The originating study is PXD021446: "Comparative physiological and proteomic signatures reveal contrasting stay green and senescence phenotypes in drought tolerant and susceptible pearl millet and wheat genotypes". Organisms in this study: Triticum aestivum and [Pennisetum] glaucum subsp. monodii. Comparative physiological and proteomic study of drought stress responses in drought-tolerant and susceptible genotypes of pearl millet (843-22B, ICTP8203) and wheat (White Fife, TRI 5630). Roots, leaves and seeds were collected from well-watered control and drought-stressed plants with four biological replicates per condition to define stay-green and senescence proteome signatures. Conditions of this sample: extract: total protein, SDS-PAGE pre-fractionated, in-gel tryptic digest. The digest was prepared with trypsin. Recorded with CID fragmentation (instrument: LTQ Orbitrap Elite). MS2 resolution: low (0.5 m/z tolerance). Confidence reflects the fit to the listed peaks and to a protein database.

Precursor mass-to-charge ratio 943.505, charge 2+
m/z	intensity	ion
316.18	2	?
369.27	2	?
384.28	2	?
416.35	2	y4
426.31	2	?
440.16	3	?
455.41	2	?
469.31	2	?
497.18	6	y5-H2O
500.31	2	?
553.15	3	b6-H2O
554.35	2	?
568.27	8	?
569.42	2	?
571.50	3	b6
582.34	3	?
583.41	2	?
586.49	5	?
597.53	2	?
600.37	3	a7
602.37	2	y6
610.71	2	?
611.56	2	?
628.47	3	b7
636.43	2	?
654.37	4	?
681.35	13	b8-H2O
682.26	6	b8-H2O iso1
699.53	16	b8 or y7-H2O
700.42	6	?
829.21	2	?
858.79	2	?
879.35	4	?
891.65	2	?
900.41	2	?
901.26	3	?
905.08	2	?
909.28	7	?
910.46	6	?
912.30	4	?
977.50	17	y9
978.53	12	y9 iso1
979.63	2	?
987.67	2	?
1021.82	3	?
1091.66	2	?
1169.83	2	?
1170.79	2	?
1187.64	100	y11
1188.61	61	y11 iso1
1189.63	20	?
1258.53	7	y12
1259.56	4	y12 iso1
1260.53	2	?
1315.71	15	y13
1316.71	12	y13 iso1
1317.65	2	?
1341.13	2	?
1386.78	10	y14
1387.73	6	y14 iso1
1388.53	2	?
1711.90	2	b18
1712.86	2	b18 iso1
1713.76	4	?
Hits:
* ALSEVAGAPLPYDSVAAVR (0.99)
Monoisotopic mass: 1884.9945 Da
Matched intensity: 69%
Backbone bonds with an ion: 8 of 18
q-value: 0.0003
Neutral mass: 1884.995 Da
Order not shown by the fragments: A1-V5, P9-L10, P11-D13, S14-V15, A16-V18